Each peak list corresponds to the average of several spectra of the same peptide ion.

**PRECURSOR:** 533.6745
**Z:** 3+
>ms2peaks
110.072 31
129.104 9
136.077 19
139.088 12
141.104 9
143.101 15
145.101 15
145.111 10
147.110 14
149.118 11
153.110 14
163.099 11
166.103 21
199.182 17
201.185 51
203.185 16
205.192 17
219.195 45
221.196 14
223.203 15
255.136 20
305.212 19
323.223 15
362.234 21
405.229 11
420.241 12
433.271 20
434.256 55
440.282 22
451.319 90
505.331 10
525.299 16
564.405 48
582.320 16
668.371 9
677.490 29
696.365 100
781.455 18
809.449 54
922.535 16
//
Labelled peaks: b4 696.365, y1 451.319, b5 809.449, y2 564.405, y3 677.490, b1 362.234, immonium Y 136.077, tag ion 305.212, a5 781.455, b2 525.299, b3 582.320, b6 922.535, a4 668.371
ID: (itraq8)-GYGNLIIIK(itraq8)
Estimated confidence: very strong, 99%
Competing matches: -
Modified residues: an iTRAQ 8-plex tag on the N-terminus and an iTRAQ 8-plex tag on K9; Monoisotopic mass: 1598.0017 Da; Share of listed intensity explained: 47%; Protein's organism: Escherichia coli

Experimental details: Sample: Escherichia coli. Fragmentation used: HCD.